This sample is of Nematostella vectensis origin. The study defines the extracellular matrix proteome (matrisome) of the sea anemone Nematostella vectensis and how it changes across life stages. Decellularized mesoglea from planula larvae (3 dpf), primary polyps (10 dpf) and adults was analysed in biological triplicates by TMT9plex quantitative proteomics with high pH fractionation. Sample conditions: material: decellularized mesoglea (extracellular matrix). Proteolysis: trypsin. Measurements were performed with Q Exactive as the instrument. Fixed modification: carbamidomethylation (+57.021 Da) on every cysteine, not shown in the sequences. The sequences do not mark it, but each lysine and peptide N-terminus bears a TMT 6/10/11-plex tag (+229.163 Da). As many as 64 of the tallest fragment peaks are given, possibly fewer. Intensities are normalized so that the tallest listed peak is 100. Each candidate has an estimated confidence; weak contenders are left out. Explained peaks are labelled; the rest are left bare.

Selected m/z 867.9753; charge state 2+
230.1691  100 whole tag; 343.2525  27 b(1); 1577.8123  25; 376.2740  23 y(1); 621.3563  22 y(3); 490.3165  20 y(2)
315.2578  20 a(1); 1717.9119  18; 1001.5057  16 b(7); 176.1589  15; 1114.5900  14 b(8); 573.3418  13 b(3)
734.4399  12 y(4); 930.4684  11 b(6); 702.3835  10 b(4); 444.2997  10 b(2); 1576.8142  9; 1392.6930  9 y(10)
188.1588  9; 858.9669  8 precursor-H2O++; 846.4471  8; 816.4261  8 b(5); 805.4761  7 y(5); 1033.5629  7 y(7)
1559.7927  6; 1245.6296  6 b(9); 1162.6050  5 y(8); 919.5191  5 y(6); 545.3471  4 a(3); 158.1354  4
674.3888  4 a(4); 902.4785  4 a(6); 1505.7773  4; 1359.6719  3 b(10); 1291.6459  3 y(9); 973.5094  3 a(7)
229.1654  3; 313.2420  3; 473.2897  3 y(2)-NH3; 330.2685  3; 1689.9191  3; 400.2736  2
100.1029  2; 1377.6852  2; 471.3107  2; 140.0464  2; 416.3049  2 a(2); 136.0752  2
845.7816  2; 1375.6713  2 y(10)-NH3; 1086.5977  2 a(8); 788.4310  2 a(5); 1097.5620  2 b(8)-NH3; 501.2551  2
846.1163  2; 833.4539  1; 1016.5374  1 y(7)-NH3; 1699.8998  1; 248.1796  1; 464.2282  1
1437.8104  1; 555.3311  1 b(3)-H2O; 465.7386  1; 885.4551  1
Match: LTEENNALMNK
Match confidence: 0.99
Mods: only the fixed ones
Theoretical neutral mass: 1733.9388 Da
Precursor mass error: -1.6 ppm
Explained intensity: 74%
Backbone bonds with an ion: 10 of 10
From protein: Endothelin-converting enzyme 1 (NEMVEDRAFT_v1g157697, A7REV1)
Protein positions: 103-113
Organism: Nematostella vectensis
Residues whose order the peaks leave open: none